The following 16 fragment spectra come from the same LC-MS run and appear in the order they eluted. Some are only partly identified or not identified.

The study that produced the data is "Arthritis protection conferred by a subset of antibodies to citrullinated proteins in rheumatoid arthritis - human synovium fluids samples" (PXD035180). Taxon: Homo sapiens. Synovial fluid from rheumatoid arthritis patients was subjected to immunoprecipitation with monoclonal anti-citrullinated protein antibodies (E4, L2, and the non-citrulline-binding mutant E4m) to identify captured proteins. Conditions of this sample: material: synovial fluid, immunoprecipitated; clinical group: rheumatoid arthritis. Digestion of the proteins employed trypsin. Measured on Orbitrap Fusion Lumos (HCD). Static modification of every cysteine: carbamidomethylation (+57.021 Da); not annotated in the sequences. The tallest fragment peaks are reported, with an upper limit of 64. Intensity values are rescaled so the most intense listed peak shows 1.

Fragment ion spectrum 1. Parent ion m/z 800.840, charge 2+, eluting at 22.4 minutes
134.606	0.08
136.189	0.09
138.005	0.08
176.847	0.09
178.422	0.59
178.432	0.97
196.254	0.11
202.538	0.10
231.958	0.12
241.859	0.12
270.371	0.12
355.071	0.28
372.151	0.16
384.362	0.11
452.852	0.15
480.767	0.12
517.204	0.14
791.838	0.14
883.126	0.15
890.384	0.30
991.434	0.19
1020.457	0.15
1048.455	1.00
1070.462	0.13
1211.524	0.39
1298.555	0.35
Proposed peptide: GGSTSYGTGS[Formyl]ETESPR - 15%; else GGSTSYGTGSETES[Formyl]PR - 15%; else GGSTSYGTGSET[Formyl]ESPR - 10%; else something else - 60%
Same sequence; the site is what is uncertain.
Peak annotations (first sequence):
134.606	0.08 ?
136.189	0.09 ?
138.005	0.08 ?
176.847	0.09 ?
178.422	0.59 ?
178.432	0.97 ?
196.254	0.11 ?
202.538	0.10 ?
231.958	0.12 ?
241.859	0.12 ?
270.371	0.12 ?
355.071	0.28 ?
372.151	0.16 b5-H2O
384.362	0.11 ?
452.852	0.15 ?
480.767	0.12 ?
517.204	0.14 ?
791.838	0.14 p-H2O²⁺
883.126	0.15 ?
890.384	0.30 y8
991.434	0.19 y9
1020.457	0.15 ?
1048.455	1.00 y10
1070.462	0.13 ?
1211.524	0.39 y11
1298.555	0.35 y12

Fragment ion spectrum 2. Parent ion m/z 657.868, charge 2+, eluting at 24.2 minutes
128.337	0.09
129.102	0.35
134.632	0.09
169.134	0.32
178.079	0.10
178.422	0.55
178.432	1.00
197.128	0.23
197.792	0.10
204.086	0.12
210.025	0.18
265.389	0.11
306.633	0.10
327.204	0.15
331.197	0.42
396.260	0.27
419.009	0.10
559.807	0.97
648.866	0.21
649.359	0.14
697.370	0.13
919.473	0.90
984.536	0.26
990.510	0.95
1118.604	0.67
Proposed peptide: PVKAGVETTTPSK - 90%
Matched intensity: 67%
Peak annotations:
128.337	0.09 ?
129.102	0.35 y1-H2O
134.632	0.09 ?
169.134	0.32 a2
178.079	0.10 ?
178.422	0.55 ?
178.432	1.00 ?
197.128	0.23 b2
197.792	0.10 ?
204.086	0.12 ?
210.025	0.18 ?
265.389	0.11 ?
306.633	0.10 ?
327.204	0.15 ?
331.197	0.42 y3
396.260	0.27 b4
419.009	0.10 ?
559.807	0.97 y11²⁺
648.866	0.21 p-H2O²⁺
649.359	0.14 p-NH3²⁺
697.370	0.13 ?
919.473	0.90 y9
984.536	0.26 b10
990.510	0.95 y10
1118.604	0.67 y11

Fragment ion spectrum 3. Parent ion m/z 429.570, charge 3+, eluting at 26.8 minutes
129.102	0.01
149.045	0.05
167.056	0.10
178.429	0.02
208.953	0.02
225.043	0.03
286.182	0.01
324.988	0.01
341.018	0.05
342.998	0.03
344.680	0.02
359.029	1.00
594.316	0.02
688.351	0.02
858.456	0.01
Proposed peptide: VSNKGLPS[Formyl]SIEK - 20%; else VSNKGLPSS[Formyl]IEK - 20%; else something else - 60%
Same sequence; the site is what is uncertain.
Peak annotations (first sequence):
129.102	0.01 y1-H2O
149.045	0.05 ?
167.056	0.10 ?
178.429	0.02 ?
208.953	0.02 ?
225.043	0.03 ?
286.182	0.01 ?
324.988	0.01 ?
341.018	0.05 ?
342.998	0.03 ?
344.680	0.02 y6²⁺
359.029	1.00 ?
594.316	0.02 y11²⁺
688.351	0.02 y6
858.456	0.01 y8

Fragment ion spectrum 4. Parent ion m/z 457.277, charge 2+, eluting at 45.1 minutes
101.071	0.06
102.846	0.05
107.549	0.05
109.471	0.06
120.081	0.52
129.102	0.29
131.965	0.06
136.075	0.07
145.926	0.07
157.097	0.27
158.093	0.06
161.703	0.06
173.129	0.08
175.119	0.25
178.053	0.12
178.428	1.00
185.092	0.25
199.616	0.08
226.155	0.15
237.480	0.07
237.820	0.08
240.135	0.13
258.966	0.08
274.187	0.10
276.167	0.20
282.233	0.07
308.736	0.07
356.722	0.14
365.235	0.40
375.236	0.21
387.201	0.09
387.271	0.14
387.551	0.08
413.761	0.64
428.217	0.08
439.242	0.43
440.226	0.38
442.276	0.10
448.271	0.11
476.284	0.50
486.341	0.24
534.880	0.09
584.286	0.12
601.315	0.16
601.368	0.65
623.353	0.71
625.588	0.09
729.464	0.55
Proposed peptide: SPKDVLVR - 99%
Matched intensity: 38%
Peak annotations:
101.071	0.06 ?
102.846	0.05 ?
107.549	0.05 ?
109.471	0.06 ?
120.081	0.52 ?
129.102	0.29 ?
131.965	0.06 ?
136.075	0.07 ?
145.926	0.07 ?
157.097	0.27 a2
158.093	0.06 y1-NH3
161.703	0.06 ?
173.129	0.08 ?
175.119	0.25 y1
178.053	0.12 ?
178.428	1.00 ?
185.092	0.25 b2
199.616	0.08 ?
226.155	0.15 ?
237.480	0.07 ?
237.820	0.08 ?
240.135	0.13 ?
258.966	0.08 ?
274.187	0.10 y2
276.167	0.20 ?
282.233	0.07 ?
308.736	0.07 ?
356.722	0.14 y6-NH3²⁺
365.235	0.40 y6²⁺
375.236	0.21 ?
387.201	0.09 ?
387.271	0.14 y3
387.551	0.08 ?
413.761	0.64 y7²⁺
428.217	0.08 b4
439.242	0.43 ?
440.226	0.38 ?
442.276	0.10 ?
448.271	0.11 p-H2O²⁺
476.284	0.50 ?
486.341	0.24 y4
534.880	0.09 ?
584.286	0.12 ?
601.315	0.16 ?
601.368	0.65 y5
623.353	0.71 ?
625.588	0.09 ?
729.464	0.55 y6

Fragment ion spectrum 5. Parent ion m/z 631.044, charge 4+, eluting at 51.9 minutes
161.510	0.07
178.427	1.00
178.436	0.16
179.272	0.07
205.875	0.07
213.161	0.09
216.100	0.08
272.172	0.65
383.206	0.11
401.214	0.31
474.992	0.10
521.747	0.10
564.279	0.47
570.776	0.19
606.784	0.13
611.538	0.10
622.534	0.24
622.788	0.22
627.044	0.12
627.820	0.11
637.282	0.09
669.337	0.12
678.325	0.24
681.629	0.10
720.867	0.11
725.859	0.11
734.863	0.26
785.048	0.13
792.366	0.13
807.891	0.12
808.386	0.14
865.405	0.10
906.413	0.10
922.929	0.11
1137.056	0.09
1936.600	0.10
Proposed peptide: [Formyl]-DQTIRFDHVITNM[Oxidation]NNNYEPR - 30%; else DQT[Formyl]IRFDHVITNM[Oxidation]NNNYEPR - 5%; else something else - 65%
Same sequence; the site is what is uncertain.
Peak annotations (first sequence):
161.510	0.07 ?
178.427	1.00 ?
178.436	0.16 ?
179.272	0.07 ?
205.875	0.07 ?
213.161	0.09 int VI
216.100	0.08 int TN
272.172	0.65 y2
383.206	0.11 y3-H2O
401.214	0.31 y3
474.992	0.10 ?
521.747	0.10 ?
564.279	0.47 y4
570.776	0.19 b9²⁺
606.784	0.13 ?
611.538	0.10 ?
622.534	0.24 ?
622.788	0.22 ?
627.044	0.12 ?
627.820	0.11 ?
637.282	0.09 ?
669.337	0.12 ?
678.325	0.24 y5
681.629	0.10 ?
720.867	0.11 ?
725.859	0.11 b12-H2O²⁺
734.863	0.26 b12²⁺
785.048	0.13 ?
792.366	0.13 y6
807.891	0.12 ?
808.386	0.14 b13²⁺
865.405	0.10 b14²⁺
906.413	0.10 y7
922.929	0.11 ?
1137.056	0.09 ?
1936.600	0.10 ?

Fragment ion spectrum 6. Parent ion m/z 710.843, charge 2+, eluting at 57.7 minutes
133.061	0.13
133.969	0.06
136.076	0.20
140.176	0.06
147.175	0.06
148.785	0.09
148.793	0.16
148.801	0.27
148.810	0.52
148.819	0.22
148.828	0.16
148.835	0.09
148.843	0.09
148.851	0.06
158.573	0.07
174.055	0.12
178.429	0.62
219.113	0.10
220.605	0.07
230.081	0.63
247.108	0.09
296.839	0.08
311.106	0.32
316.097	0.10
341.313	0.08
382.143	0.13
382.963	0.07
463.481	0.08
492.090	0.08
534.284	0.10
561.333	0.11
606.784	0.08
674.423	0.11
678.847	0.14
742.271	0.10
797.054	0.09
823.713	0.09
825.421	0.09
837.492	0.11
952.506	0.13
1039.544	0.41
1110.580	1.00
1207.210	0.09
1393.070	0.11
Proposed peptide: YM[Oxidation]ASS[Formyl]YLTLTAR - 90%
Matched intensity: 36%
Peak annotations:
133.061	0.13 ?
133.969	0.06 ?
136.076	0.20 imm(Y)
140.176	0.06 ?
147.175	0.06 ?
148.785	0.09 ?
148.793	0.16 ?
148.801	0.27 ?
148.810	0.52 ?
148.819	0.22 ?
148.828	0.16 ?
148.835	0.09 ?
148.843	0.09 ?
148.851	0.06 ?
158.573	0.07 ?
174.055	0.12 ?
178.429	0.62 ?
219.113	0.10 ?
220.605	0.07 ?
230.081	0.63 ?
247.108	0.09 b2-CH4SO
296.839	0.08 ?
311.106	0.32 b2
316.097	0.10 ?
341.313	0.08 ?
382.143	0.13 b3
382.963	0.07 ?
463.481	0.08 ?
492.090	0.08 ?
534.284	0.10 ?
561.333	0.11 y5
606.784	0.08 ?
674.423	0.11 y6
678.847	0.14 p-CH4SO²⁺
742.271	0.10 ?
797.054	0.09 ?
823.713	0.09 ?
825.421	0.09 ?
837.492	0.11 y7
952.506	0.13 y8
1039.544	0.41 y9
1110.580	1.00 y10
1207.210	0.09 ?
1393.070	0.11 ?

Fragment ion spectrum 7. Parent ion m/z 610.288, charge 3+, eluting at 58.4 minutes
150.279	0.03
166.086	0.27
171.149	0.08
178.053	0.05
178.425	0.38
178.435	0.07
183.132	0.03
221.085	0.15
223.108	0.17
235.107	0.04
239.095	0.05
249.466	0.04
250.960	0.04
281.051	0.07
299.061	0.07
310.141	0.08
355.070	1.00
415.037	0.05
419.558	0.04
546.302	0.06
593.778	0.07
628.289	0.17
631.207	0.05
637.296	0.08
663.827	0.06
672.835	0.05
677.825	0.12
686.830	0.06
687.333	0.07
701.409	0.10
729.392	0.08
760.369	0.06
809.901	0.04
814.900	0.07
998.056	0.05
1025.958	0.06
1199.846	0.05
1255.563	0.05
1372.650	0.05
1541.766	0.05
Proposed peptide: KGHIYQGSEADSVFSGF - 90%
Matched intensity: 30%
Peak annotations:
150.279	0.03 ?
166.086	0.27 y1
171.149	0.08 ?
178.053	0.05 ?
178.425	0.38 ?
178.435	0.07 ?
183.132	0.03 ?
221.085	0.15 ?
223.108	0.17 y2
235.107	0.04 ?
239.095	0.05 ?
249.466	0.04 ?
250.960	0.04 ?
281.051	0.07 ?
299.061	0.07 ?
310.141	0.08 y3
355.070	1.00 ?
415.037	0.05 ?
419.558	0.04 ?
546.302	0.06 ?
593.778	0.07 b11²⁺
628.289	0.17 b12-H2O²⁺
631.207	0.05 ?
637.296	0.08 b12²⁺
663.827	0.06 ?
672.835	0.05 ?
677.825	0.12 b13-H2O²⁺
686.830	0.06 b13²⁺
687.333	0.07 b13²⁺ 13C
701.409	0.10 ?
729.392	0.08 ?
760.369	0.06 b14²⁺
809.901	0.04 ?
814.900	0.07 ?
998.056	0.05 ?
1025.958	0.06 ?
1199.846	0.05 ?
1255.563	0.05 b12-H2O
1372.650	0.05 b13
1541.766	0.05 ?

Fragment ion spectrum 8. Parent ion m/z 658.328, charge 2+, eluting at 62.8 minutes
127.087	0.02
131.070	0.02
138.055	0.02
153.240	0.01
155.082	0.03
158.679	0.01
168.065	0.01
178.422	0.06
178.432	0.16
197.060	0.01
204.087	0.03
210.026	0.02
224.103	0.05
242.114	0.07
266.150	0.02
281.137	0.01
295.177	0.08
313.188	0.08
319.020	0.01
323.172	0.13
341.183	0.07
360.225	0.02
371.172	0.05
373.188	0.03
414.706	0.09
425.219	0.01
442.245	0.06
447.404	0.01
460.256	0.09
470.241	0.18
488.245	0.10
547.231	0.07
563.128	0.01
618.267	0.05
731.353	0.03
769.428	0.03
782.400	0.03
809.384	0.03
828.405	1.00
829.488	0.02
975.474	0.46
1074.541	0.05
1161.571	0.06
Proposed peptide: GPSVFPLAPCS[Formyl]R - 85%; else something else - 15%
Matched intensity: 72%
Peak annotations:
127.087	0.02 a2
131.070	0.02 ?
138.055	0.02 ?
153.240	0.01 ?
155.082	0.03 b2
158.679	0.01 ?
168.065	0.01 ?
178.422	0.06 ?
178.432	0.16 ?
197.060	0.01 ?
204.087	0.03 ?
210.026	0.02 ?
224.103	0.05 b3-H2O
242.114	0.07 b3
266.150	0.02 ?
281.137	0.01 ?
295.177	0.08 ?
313.188	0.08 a4
319.020	0.01 ?
323.172	0.13 b4-H2O
341.183	0.07 b4
360.225	0.02 ?
371.172	0.05 ?
373.188	0.03 ?
414.706	0.09 y7²⁺
425.219	0.01 ?
442.245	0.06 ?
447.404	0.01 ?
460.256	0.09 ?
470.241	0.18 b5-H2O
488.245	0.10 ?
547.231	0.07 y4
563.128	0.01 ?
618.267	0.05 y5
731.353	0.03 y6
769.428	0.03 b8
782.400	0.03 ?
809.384	0.03 ?
828.405	1.00 y7
829.488	0.02 ?
975.474	0.46 y8
1074.541	0.05 y9
1161.571	0.06 y10

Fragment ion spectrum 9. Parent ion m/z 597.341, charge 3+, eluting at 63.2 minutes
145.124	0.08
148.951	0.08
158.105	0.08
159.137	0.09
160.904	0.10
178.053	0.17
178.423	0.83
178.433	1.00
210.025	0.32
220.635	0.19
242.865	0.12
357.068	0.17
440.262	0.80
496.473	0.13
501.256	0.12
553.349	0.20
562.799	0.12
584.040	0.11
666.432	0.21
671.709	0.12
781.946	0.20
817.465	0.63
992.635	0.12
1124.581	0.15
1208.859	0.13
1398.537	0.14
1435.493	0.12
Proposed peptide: GVALH[Oxidation]RPDVYLLPPAR - 20%; else GVALHRP[Oxidation]DVYLLPPAR - 15%; else something else - 65%
Same sequence; the site is what is uncertain.
Peak annotations (first sequence):
145.124	0.08 ?
148.951	0.08 ?
158.105	0.08 ?
159.137	0.09 ?
160.904	0.10 ?
178.053	0.17 ?
178.423	0.83 ?
178.433	1.00 ?
210.025	0.32 ?
220.635	0.19 y4²⁺
242.865	0.12 ?
357.068	0.17 ?
440.262	0.80 y4
496.473	0.13 ?
501.256	0.12 ?
553.349	0.20 y5
562.799	0.12 b10²⁺
584.040	0.11 ?
666.432	0.21 y6
671.709	0.12 ?
781.946	0.20 y13²⁺
817.465	0.63 y14²⁺
992.635	0.12 ?
1124.581	0.15 b10
1208.859	0.13 ?
1398.537	0.14 ?
1435.493	0.12 ?

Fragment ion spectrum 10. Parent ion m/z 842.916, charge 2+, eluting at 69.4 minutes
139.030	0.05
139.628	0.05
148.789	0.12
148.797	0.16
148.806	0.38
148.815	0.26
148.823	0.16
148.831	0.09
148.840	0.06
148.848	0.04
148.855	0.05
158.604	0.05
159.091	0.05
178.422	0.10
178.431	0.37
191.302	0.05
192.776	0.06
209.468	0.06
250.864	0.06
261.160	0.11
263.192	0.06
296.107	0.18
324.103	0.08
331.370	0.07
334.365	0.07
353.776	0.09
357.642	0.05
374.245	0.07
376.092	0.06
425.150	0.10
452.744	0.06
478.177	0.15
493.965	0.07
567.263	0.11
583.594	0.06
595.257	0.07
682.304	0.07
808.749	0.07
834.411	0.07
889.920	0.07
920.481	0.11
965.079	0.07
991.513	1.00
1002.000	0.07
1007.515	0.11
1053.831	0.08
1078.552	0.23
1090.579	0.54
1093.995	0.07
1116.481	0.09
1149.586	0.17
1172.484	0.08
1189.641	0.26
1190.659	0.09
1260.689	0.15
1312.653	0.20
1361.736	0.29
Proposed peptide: CYTAVVPLVYGGET[Formyl]K - 35%; else something else - 65%
Peak annotations:
139.030	0.05 ?
139.628	0.05 ?
148.789	0.12 ?
148.797	0.16 ?
148.806	0.38 ?
148.815	0.26 ?
148.823	0.16 ?
148.831	0.09 ?
148.840	0.06 ?
148.848	0.04 ?
148.855	0.05 ?
158.604	0.05 ?
159.091	0.05 ?
178.422	0.10 ?
178.431	0.37 ?
191.302	0.05 ?
192.776	0.06 ?
209.468	0.06 ?
250.864	0.06 ?
261.160	0.11 ?
263.192	0.06 ?
296.107	0.18 a2
324.103	0.08 b2
331.370	0.07 ?
334.365	0.07 ?
353.776	0.09 ?
357.642	0.05 ?
374.245	0.07 ?
376.092	0.06 ?
425.150	0.10 b3
452.744	0.06 ?
478.177	0.15 b4-H2O
493.965	0.07 ?
567.263	0.11 a5
583.594	0.06 ?
595.257	0.07 b5
682.304	0.07 y6
808.749	0.07 ?
834.411	0.07 p-NH3²⁺
889.920	0.07 ?
920.481	0.11 ?
965.079	0.07 ?
991.513	1.00 y9
1002.000	0.07 ?
1007.515	0.11 ?
1053.831	0.08 ?
1078.552	0.23 ?
1090.579	0.54 y10
1093.995	0.07 ?
1116.481	0.09 ?
1149.586	0.17 ?
1172.484	0.08 ?
1189.641	0.26 y11
1190.659	0.09 ?
1260.689	0.15 y12
1312.653	0.20 ?
1361.736	0.29 y13

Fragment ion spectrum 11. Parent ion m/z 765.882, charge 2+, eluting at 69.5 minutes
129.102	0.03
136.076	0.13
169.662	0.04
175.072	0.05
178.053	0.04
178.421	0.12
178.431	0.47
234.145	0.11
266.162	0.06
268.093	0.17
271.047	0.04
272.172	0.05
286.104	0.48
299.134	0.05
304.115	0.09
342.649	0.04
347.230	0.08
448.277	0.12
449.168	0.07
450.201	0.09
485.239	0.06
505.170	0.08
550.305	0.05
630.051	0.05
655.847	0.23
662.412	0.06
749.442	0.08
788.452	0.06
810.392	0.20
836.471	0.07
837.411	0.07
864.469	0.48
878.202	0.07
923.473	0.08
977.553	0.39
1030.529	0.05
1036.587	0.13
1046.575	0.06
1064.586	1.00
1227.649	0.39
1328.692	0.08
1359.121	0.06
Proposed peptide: DSTYSLS[Formyl]STLTLSK - 85%; else something else - 15%
Matched intensity: 64%
Peak annotations:
129.102	0.03 y1-H2O
136.076	0.13 imm(Y)
169.662	0.04 ?
175.072	0.05 a2
178.053	0.04 ?
178.421	0.12 ?
178.431	0.47 ?
234.145	0.11 y2
266.162	0.06 ?
268.093	0.17 ?
271.047	0.04 ?
272.172	0.05 ?
286.104	0.48 b3-H2O
299.134	0.05 ?
304.115	0.09 b3
342.649	0.04 ?
347.230	0.08 y3
448.277	0.12 y4
449.168	0.07 b4-H2O
450.201	0.09 ?
485.239	0.06 ?
505.170	0.08 ?
550.305	0.05 ?
630.051	0.05 ?
655.847	0.23 y12-H2O²⁺
662.412	0.06 y6
749.442	0.08 y7
788.452	0.06 ?
810.392	0.20 ?
836.471	0.07 ?
837.411	0.07 ?
864.469	0.48 y8
878.202	0.07 ?
923.473	0.08 ?
977.553	0.39 y9
1030.529	0.05 ?
1036.587	0.13 ?
1046.575	0.06 y10-H2O
1064.586	1.00 y10
1227.649	0.39 y11
1328.692	0.08 y12
1359.121	0.06 ?

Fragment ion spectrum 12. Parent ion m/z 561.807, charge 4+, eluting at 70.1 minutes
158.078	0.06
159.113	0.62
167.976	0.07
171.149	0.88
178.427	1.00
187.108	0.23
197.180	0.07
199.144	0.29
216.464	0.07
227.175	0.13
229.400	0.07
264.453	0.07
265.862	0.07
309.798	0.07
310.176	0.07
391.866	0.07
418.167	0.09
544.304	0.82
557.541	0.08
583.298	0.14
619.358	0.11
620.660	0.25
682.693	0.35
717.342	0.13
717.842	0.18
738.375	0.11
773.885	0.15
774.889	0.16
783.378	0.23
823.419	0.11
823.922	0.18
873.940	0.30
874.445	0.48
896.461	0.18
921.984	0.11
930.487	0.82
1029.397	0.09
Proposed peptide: VVSVLTVLHQDW[Oxidation]LNGKEYK - 35%; else something else - 65%
Peak annotations:
158.078	0.06 ?
159.113	0.62 int VS-CO
167.976	0.07 ?
171.149	0.88 a2
178.427	1.00 ?
187.108	0.23 int VS
197.180	0.07 ?
199.144	0.29 b2
216.464	0.07 ?
227.175	0.13 ?
229.400	0.07 ?
264.453	0.07 ?
265.862	0.07 ?
309.798	0.07 ?
310.176	0.07 y2
391.866	0.07 ?
418.167	0.09 ?
544.304	0.82 ?
557.541	0.08 ?
583.298	0.14 ?
619.358	0.11 ?
620.660	0.25 y15³⁺
682.693	0.35 y17³⁺
717.342	0.13 y11²⁺
717.842	0.18 y11²⁺ 13C
738.375	0.11 y6
773.885	0.15 y12²⁺
774.889	0.16 ?
783.378	0.23 ?
823.419	0.11 y13²⁺
823.922	0.18 y13²⁺ 13C
873.940	0.30 y14²⁺
874.445	0.48 y14²⁺ 13C
896.461	0.18 ?
921.984	0.11 ?
930.487	0.82 y15²⁺
1029.397	0.09 ?

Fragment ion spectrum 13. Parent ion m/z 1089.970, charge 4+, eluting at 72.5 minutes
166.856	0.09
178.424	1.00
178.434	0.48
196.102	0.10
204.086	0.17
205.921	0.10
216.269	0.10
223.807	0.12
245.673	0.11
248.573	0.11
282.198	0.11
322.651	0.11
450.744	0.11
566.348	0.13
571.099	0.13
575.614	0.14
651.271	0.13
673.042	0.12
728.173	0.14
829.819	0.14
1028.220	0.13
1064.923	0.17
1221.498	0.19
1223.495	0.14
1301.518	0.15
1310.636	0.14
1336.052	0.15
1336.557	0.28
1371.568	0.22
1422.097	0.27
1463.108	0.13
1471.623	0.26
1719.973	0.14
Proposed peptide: CDPTEVELDNQIVTATQSNICDEDSATETCYTYDRNK as its M+1 isotope - 60%; else something else - 40%
Peak annotations:
166.856	0.09 ?
178.424	1.00 ?
178.434	0.48 ?
196.102	0.10 ?
204.086	0.17 ?
205.921	0.10 ?
216.269	0.10 ?
223.807	0.12 ?
245.673	0.11 ?
248.573	0.11 ?
282.198	0.11 ?
322.651	0.11 ?
450.744	0.11 ?
566.348	0.13 ?
571.099	0.13 ?
575.614	0.14 ?
651.271	0.13 ?
673.042	0.12 ?
728.173	0.14 ?
829.819	0.14 ?
1028.220	0.13 ?
1064.923	0.17 ?
1221.498	0.19 y20²⁺
1223.495	0.14 ?
1301.518	0.15 b11
1310.636	0.14 ?
1336.052	0.15 y22²⁺
1336.557	0.28 y22²⁺ 13C
1371.568	0.22 y23²⁺
1422.097	0.27 y24²⁺
1463.108	0.13 y25-NH3²⁺
1471.623	0.26 y25²⁺
1719.973	0.14 ?

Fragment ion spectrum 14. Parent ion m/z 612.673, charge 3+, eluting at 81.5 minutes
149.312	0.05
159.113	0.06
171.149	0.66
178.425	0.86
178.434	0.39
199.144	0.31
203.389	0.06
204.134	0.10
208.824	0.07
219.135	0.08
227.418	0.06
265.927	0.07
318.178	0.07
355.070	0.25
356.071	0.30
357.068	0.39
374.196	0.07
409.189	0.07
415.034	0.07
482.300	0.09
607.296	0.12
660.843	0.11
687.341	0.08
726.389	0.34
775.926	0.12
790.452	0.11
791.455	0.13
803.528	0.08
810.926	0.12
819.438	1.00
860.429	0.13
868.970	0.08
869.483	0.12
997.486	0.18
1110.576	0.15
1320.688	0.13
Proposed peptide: VVSVLT[Formyl]VLHQDWLNGK - 85%; else something else - 15%
Matched intensity: 49%
Peak annotations:
149.312	0.05 ?
159.113	0.06 ?
171.149	0.66 a2
178.425	0.86 ?
178.434	0.39 ?
199.144	0.31 b2
203.389	0.06 ?
204.134	0.10 y2
208.824	0.07 ?
219.135	0.08 ?
227.418	0.06 ?
265.927	0.07 ?
318.178	0.07 y3
355.070	0.25 ?
356.071	0.30 ?
357.068	0.39 ?
374.196	0.07 ?
409.189	0.07 ?
415.034	0.07 ?
482.300	0.09 ?
607.296	0.12 ?
660.843	0.11 y11-H2O²⁺
687.341	0.08 ?
726.389	0.34 y12²⁺
775.926	0.12 y13²⁺
790.452	0.11 ?
791.455	0.13 ?
803.528	0.08 ?
810.926	0.12 y14-NH3²⁺
819.438	1.00 y14²⁺
860.429	0.13 y7
868.970	0.08 y15²⁺
869.483	0.12 ?
997.486	0.18 y8
1110.576	0.15 y9
1320.688	0.13 y11-H2O

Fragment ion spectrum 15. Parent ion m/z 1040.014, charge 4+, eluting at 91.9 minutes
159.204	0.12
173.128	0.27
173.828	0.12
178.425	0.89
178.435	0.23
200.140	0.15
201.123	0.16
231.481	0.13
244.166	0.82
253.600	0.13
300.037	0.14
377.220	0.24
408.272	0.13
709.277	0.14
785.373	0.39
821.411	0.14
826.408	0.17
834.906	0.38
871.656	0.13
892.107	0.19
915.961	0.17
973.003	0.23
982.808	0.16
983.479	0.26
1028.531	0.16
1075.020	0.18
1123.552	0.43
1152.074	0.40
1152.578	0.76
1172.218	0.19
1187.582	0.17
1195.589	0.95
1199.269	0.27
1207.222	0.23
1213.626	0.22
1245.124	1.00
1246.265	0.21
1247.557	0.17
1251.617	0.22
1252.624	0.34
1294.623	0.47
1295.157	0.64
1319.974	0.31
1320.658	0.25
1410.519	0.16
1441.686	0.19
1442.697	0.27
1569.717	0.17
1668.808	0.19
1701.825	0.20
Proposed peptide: SLGFCDTTNKGLFQVVSGGM[Oxidation]VLQLQQGDQVW[Dioxidation]VEKDPK - 35%; else something else - 65%
Peak annotations:
159.204	0.12 ?
173.128	0.27 a2
173.828	0.12 ?
178.425	0.89 ?
178.435	0.23 ?
200.140	0.15 ?
201.123	0.16 b2
231.481	0.13 ?
244.166	0.82 y2
253.600	0.13 ?
300.037	0.14 ?
377.220	0.24 ?
408.272	0.13 ?
709.277	0.14 ?
785.373	0.39 b14²⁺
821.411	0.14 ?
826.408	0.17 ?
834.906	0.38 b15²⁺
871.656	0.13 ?
892.107	0.19 ?
915.961	0.17 ?
973.003	0.23 ?
982.808	0.16 ?
983.479	0.26 ?
1028.531	0.16 ?
1075.020	0.18 ?
1123.552	0.43 y19²⁺
1152.074	0.40 y20²⁺
1152.578	0.76 y20²⁺ 13C
1172.218	0.19 ?
1187.582	0.17 ?
1195.589	0.95 y21²⁺
1199.269	0.27 ?
1207.222	0.23 ?
1213.626	0.22 ?
1245.124	1.00 y22²⁺
1246.265	0.21 ?
1247.557	0.17 ?
1251.617	0.22 y33³⁺
1252.624	0.34 ?
1294.623	0.47 b12
1295.157	0.64 ?
1319.974	0.31 ?
1320.658	0.25 ?
1410.519	0.16 ?
1441.686	0.19 b13
1442.697	0.27 y12-H2O
1569.717	0.17 ?
1668.808	0.19 b15
1701.825	0.20 ?

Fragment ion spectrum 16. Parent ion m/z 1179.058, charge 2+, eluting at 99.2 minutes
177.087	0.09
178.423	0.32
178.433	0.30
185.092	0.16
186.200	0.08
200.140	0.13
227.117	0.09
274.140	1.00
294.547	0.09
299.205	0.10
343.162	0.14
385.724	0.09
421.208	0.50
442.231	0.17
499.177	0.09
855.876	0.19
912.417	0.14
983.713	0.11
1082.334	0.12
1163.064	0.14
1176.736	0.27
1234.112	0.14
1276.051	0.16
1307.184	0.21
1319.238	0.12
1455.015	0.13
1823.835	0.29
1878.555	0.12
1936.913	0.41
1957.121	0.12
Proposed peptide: GHIYQGS[Formyl]EADSVFSGFLIFPSA - 10%; else GHIYQGSEADS[Formyl]VFSGFLIFPSA - 10%; else GHIYQGSEADSVFS[Formyl]GFLIFPSA - 10%; else something else - 70%
Same sequence; the site is what is uncertain.
Peak annotations (first sequence):
177.087	0.09 y2
178.423	0.32 ?
178.433	0.30 ?
185.092	0.16 int PS
186.200	0.08 ?
200.140	0.13 ?
227.117	0.09 ?
274.140	1.00 y3
294.547	0.09 ?
299.205	0.10 ?
343.162	0.14 ?
385.724	0.09 ?
421.208	0.50 y4
442.231	0.17 ?
499.177	0.09 ?
855.876	0.19 b16²⁺
912.417	0.14 b17²⁺
983.713	0.11 ?
1082.334	0.12 ?
1163.064	0.14 ?
1176.736	0.27 ?
1234.112	0.14 ?
1276.051	0.16 ?
1307.184	0.21 ?
1319.238	0.12 ?
1455.015	0.13 ?
1823.835	0.29 b17
1878.555	0.12 ?
1936.913	0.41 b18
1957.121	0.12 ?